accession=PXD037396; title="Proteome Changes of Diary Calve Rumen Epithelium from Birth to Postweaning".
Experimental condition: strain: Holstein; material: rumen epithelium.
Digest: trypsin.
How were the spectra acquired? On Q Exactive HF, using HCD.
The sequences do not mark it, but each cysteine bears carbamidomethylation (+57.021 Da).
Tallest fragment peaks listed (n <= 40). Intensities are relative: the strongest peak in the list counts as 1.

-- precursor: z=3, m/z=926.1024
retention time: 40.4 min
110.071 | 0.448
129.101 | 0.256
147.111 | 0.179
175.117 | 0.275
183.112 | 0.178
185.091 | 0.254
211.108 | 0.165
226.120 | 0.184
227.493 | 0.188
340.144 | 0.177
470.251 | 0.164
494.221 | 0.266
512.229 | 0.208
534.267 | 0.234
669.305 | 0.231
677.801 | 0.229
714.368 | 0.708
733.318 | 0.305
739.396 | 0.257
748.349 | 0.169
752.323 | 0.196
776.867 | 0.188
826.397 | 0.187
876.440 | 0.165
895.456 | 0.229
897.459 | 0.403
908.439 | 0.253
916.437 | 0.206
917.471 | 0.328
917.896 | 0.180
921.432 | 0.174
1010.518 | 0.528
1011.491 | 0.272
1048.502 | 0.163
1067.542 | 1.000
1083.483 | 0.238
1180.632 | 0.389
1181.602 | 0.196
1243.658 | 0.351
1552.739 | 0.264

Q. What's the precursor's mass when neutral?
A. Evaluating 3 × (m/z − 1.00728) gives 2775.285 Da.

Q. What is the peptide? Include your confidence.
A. (pyro)-QVEATVHKGDECQMLGPAQPFHWK (prob. 0.99)

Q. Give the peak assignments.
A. immonium H = 110.071, y1-H2O+ = 129.101, y1+ = 147.111, a2+ = 183.112, b2+ = 211.108, int(QP) = 226.120, b3+ = 340.144, y3+ = 470.251, b5-H2O+ = 494.221, b5+ = 512.229, y9++ = 534.267, b12++ = 669.305, y5+ = 714.368, b13++ = 733.318, b7+ = 748.349, b8+ = 876.440, b9-NH3+ = 916.437, y8+ = 1010.518, b10+ = 1048.502, y9+ = 1067.542, y18++ = 1083.483, y10+ = 1180.632

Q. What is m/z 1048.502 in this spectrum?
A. Peak at m/z 1048.502, assigned b10+: the first 10 residues (QVEATVHKGD), charge 1+.

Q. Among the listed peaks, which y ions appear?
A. y1, y3, y5, y8, y9, y10 and y18.

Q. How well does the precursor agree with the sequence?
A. The computed m/z is 926.1039; the error is therefore -1.6 ppm.